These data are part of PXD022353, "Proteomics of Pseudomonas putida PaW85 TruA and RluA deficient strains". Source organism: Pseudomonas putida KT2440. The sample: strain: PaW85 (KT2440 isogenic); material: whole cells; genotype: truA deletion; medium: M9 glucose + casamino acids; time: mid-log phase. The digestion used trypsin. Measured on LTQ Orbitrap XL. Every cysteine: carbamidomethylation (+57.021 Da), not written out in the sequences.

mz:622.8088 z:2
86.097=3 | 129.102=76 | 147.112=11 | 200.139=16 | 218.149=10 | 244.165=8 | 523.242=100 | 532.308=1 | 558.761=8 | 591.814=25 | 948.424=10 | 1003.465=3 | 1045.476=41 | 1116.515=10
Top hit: KAPGEDDNSIAK
Confidence in the match: 99%
Modifications: none; Chemical formula: C51H85N15O21; Mass error: -1.1 ppm; Source protein: Phospholipid/glycerol acyltransferase domain-containing protein (PP_0756, Q88PU2); Position in protein: 296-307; Taxon: Pseudomonas putida; Neutral mass: 1243.603 Da
Fragment annotation:
86.097 immonium L/I
129.102 y1-H2O
147.112 y1
200.139 b2
218.149 y2
523.242 y10++
532.308 y5
558.761 y11++
948.424 y9
1045.476 y10
1116.515 y11